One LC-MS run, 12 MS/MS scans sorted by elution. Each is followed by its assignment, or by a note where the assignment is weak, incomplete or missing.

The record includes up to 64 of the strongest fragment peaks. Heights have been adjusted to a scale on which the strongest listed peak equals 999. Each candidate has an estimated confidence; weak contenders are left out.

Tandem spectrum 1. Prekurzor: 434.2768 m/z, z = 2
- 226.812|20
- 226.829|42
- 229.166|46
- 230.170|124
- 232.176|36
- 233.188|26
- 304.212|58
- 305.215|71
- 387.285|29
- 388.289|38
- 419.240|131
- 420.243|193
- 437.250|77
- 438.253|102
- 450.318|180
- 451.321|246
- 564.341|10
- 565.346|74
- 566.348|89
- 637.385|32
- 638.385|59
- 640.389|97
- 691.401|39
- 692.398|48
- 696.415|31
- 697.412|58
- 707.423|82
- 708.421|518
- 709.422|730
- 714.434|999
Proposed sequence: no peptide assigned

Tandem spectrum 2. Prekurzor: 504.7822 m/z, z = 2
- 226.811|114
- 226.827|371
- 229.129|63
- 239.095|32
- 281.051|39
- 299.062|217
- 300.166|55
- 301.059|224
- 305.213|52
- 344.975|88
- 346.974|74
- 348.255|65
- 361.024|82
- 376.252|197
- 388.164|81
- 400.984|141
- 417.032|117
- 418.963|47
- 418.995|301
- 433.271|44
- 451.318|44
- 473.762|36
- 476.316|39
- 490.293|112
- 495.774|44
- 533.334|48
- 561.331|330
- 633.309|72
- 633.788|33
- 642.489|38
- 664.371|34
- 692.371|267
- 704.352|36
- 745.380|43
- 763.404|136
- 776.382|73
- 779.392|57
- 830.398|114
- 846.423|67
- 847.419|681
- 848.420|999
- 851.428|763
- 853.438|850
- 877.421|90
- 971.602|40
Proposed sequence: [TMTpro]-AGGAMAAR
Reliability: 0.85
Theoretical neutral mass: 1007.5507 Da | Organism: Bdellovibrio bacteriovorus
Peak assignments: 229.129 -> y2-17, 300.166 -> y3-17, 305.213 -> tag ion, 348.255 -> a1, 376.252 -> b1, 433.271 -> b2, 490.293 -> b3, 495.774 -> precursor-18^2, 533.334 -> a4, 561.331 -> b4, 633.309 -> y7, 664.371 -> a5, 692.371 -> b5, 763.404 -> b6

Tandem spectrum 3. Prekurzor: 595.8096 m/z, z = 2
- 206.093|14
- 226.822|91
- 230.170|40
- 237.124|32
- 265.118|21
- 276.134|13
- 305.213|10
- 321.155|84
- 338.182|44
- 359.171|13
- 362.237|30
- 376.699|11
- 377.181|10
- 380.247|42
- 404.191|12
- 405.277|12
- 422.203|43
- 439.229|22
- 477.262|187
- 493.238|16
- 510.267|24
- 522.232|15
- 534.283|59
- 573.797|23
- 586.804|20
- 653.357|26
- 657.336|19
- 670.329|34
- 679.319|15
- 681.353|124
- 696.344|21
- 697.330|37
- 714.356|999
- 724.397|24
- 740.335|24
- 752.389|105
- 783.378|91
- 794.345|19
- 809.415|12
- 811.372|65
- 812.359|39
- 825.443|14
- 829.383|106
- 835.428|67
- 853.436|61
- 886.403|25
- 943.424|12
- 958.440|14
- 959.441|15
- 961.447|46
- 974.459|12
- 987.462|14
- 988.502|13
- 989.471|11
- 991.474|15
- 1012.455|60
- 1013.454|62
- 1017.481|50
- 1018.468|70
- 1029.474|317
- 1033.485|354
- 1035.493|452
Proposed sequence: unassigned

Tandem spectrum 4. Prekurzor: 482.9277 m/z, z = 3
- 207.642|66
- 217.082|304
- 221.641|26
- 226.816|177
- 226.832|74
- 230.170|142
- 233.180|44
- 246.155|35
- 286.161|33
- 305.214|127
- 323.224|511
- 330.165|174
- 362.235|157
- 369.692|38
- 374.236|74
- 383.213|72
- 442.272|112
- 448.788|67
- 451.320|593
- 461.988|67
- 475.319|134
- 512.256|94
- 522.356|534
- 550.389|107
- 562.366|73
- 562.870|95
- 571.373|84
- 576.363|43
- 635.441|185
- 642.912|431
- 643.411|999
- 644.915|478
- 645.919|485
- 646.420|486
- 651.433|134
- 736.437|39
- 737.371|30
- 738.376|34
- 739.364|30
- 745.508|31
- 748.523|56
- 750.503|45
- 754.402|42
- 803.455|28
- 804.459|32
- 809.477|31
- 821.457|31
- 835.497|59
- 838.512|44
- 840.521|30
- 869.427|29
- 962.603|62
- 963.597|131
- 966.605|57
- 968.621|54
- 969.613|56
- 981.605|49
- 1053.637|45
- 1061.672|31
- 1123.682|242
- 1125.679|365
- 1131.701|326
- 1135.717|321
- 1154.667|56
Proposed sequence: unknown

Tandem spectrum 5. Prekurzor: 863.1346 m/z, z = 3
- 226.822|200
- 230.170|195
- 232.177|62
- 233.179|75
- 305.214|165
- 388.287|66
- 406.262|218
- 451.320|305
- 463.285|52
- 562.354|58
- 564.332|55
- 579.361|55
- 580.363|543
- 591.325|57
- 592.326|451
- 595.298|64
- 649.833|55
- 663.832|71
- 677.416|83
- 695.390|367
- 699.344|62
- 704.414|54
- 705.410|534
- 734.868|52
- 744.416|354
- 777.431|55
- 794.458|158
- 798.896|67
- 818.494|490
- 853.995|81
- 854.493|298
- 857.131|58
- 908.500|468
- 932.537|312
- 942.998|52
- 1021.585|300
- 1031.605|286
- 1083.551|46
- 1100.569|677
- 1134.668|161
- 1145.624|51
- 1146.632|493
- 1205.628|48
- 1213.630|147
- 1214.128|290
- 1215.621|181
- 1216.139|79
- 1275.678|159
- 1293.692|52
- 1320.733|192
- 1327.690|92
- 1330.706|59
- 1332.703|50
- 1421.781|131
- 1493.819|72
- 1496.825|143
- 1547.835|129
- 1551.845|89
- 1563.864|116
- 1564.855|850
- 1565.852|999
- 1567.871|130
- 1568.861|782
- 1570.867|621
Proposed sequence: [TMTpro]-TEIEYK[TMTpro]DPNGEIQSLSR
Reliability: 0.40
Peak assignments: 305.214 -> tag ion, 406.262 -> b1, 744.416 -> b7^2, 777.431 -> b4, 857.131 -> precursor-18^3, 942.998 -> b11^2, 1083.551 -> y10-17, 1100.569 -> y10
Likely also present: [TMTpro]-TGEIINVDEK[TMTpro] [z=2] - 451.320 -> y1, 463.285 -> b2, 580.363 -> y2, 592.326 -> b3, 695.390 -> y3, 705.410 -> b4, 794.458 -> y4, 818.494 -> b5, 908.500 -> y5, 932.537 -> b6, 1021.585 -> y6, 1031.605 -> b7, 1134.668 -> y7, 1146.632 -> b8, 1275.678 -> b9, 1320.733 -> y9

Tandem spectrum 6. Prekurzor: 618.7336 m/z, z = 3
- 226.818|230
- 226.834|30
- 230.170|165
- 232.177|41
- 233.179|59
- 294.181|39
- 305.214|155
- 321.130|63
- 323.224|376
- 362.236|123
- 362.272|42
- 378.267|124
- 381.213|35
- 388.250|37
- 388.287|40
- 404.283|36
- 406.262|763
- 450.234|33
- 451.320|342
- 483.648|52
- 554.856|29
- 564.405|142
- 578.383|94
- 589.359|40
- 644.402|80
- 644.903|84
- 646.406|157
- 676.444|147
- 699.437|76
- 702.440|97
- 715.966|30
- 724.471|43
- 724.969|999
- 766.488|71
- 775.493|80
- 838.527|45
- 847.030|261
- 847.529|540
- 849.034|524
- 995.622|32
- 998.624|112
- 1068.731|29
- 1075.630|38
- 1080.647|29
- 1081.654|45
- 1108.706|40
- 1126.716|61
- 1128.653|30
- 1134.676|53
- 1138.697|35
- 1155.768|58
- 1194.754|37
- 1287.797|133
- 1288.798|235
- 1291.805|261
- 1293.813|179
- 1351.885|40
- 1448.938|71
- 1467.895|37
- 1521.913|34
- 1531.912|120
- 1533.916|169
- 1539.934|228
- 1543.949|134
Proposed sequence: unknown

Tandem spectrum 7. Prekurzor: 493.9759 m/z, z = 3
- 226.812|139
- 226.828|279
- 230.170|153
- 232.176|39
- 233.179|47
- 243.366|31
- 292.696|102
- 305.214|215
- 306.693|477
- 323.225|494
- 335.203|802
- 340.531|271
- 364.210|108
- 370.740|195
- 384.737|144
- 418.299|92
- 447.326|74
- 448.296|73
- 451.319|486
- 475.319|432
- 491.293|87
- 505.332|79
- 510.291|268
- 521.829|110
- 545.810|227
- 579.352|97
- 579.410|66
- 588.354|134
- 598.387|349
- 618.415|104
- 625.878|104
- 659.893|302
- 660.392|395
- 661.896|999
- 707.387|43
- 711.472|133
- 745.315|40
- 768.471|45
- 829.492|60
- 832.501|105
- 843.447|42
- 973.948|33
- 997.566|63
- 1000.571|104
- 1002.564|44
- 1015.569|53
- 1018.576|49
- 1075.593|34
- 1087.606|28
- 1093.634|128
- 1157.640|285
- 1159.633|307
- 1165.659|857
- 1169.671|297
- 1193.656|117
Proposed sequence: no reliable match

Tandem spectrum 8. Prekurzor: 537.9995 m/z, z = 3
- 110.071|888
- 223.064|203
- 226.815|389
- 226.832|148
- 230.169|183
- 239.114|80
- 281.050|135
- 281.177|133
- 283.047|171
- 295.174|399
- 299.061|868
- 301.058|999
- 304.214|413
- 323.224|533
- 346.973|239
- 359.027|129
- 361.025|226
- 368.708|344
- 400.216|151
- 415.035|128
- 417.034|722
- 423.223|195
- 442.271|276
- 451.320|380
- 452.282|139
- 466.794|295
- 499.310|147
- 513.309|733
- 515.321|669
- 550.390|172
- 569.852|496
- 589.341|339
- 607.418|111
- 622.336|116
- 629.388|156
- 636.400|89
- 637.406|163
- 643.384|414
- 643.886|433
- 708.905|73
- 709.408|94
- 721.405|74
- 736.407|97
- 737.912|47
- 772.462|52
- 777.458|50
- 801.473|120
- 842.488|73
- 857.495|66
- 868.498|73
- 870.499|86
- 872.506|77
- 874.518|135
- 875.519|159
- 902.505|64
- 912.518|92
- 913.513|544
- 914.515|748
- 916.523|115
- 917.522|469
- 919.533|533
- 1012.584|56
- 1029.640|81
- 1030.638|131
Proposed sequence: unassigned

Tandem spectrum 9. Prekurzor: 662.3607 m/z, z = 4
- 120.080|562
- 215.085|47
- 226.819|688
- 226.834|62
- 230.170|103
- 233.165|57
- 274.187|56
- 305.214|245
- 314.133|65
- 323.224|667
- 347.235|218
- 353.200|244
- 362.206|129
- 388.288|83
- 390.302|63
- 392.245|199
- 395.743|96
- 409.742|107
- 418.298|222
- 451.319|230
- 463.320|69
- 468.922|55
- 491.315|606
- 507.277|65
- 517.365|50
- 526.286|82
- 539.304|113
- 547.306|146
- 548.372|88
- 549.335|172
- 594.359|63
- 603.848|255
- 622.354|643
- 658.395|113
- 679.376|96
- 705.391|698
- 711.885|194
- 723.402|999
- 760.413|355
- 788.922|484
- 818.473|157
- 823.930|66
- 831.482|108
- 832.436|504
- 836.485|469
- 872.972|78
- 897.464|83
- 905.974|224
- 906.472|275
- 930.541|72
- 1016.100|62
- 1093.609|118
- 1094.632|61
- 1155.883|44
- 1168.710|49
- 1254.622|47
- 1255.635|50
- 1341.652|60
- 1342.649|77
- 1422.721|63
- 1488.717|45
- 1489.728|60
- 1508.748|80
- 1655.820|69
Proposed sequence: unassigned

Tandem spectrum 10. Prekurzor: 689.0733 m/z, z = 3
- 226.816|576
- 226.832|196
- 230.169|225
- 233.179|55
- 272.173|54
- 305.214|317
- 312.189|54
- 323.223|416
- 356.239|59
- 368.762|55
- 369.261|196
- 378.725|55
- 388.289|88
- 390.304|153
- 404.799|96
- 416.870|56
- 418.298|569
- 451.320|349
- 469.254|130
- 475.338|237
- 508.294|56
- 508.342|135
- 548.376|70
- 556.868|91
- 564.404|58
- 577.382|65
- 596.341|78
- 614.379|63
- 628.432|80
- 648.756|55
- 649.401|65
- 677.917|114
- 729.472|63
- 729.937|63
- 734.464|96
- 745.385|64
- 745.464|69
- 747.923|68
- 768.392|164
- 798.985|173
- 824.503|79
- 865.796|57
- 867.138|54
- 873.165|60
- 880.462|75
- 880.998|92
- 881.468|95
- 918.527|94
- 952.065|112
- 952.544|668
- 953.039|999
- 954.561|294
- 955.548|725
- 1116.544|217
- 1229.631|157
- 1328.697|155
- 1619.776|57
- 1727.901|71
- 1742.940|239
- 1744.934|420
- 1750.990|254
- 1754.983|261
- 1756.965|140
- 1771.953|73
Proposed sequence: [TMTpro]-K[TMTpro]VLYGQGLEFFR
Reliability: 0.95
Theoretical neutral mass: 2064.2017 Da | Organism: Bdellovibrio bacteriovorus
Peak assignments: 305.214 -> tag ion, 369.261 -> b1^2, 469.254 -> y3, 475.338 -> b3^2, 556.868 -> b4^2, 649.401 -> b6^2, 677.917 -> b7^2, 734.464 -> b8^2, 768.392 -> y6, 798.985 -> b9^2, 1116.544 -> y9, 1229.631 -> y10, 1328.697 -> y11

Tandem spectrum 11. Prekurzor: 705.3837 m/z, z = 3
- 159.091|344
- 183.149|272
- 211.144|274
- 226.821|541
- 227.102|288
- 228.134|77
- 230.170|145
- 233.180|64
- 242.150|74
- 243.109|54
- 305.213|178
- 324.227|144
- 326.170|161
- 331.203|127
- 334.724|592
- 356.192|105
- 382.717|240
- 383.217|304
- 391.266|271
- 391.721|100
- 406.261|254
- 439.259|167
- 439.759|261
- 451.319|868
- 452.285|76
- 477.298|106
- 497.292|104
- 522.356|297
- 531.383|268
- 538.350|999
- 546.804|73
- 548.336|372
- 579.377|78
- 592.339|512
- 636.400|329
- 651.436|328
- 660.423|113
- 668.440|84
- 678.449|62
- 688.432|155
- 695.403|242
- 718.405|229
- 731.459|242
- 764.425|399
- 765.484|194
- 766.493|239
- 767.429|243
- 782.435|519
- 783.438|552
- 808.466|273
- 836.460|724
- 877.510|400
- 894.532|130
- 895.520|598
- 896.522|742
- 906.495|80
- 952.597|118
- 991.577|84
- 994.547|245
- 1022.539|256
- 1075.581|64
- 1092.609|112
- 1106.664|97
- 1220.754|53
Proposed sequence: [TMTpro]-TWPFWPEVMNAK[TMTpro]
Reliability: 0.98
Theoretical neutral mass: 2113.1316 Da | Organism: Bdellovibrio bacteriovorus
Peak assignments: 159.091 -> immonium W, 305.213 -> tag ion, 326.170 -> PEV internal, 406.261 -> b1, 451.319 -> y1, 522.356 -> y2, 546.804 -> y7^2, 592.339 -> b2, 636.400 -> y3, 808.466 -> a4, 836.460 -> b4, 994.547 -> a5, 1022.539 -> b5, 1075.581 -> y7-17, 1092.609 -> y7
Likely also present: [TMTpro]-TAAFSLPILQNLSK[TMTpro] [z=3] - 477.298 -> b2, 538.350 -> y2, 548.336 -> b3, 651.436 -> y3, 695.403 -> b4, 782.435 -> b5, 895.520 -> b6

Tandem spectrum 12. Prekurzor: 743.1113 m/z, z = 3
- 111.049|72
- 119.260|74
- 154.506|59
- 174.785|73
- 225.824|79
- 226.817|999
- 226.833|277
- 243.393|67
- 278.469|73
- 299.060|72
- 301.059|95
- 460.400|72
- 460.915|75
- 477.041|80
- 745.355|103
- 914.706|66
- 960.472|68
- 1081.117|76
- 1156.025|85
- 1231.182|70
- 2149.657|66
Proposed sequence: unidentified

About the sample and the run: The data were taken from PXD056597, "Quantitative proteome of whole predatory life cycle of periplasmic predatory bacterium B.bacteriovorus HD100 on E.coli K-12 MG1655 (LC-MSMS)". organism=Bdellovibrio bacteriovorus HD100. Sample details: strain: HD100 and K-12 MG1655; material: cell pellet; genotype: wild type; medium: Ca/HEPES buffer. The protease used was trypsin. The mass spectrometer was Orbitrap Fusion Lumos.